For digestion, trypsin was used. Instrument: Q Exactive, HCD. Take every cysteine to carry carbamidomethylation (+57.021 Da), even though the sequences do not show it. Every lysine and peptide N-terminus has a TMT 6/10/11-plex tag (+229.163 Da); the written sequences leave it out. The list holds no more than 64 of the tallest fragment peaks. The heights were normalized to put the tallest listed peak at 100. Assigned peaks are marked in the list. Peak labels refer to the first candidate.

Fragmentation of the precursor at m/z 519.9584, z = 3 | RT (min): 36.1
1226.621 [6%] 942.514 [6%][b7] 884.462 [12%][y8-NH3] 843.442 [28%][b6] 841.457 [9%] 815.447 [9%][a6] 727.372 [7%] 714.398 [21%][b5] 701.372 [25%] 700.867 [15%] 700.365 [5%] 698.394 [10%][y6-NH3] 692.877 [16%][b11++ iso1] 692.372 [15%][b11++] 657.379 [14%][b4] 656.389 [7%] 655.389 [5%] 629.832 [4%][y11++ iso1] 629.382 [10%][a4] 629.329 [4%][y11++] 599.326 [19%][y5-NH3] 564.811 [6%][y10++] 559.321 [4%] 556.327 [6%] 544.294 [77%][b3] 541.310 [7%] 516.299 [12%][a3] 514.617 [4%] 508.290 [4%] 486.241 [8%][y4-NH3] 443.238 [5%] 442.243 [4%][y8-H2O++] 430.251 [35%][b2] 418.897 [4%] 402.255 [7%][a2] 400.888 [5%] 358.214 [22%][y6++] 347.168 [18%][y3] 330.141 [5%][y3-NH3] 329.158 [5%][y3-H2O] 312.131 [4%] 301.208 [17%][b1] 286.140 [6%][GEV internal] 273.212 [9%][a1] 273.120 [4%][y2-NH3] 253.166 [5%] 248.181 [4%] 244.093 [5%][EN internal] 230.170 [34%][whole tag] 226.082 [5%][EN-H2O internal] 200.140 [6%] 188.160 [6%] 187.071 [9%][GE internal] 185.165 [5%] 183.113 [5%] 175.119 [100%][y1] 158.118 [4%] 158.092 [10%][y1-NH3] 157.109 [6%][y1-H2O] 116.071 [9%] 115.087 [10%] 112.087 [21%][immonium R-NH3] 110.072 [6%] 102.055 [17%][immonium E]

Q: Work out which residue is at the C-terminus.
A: The residue is arginine (R).

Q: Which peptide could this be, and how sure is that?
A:
  AENLGEVLRGDR | 99%

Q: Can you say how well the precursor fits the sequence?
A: The theoretical m/z is 519.9564, which gives an error of +3.9 ppm.

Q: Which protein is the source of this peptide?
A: Transmembrane 9 superfamily member 4 (Tm9sf4, Q8BH24), residues 73 to 84.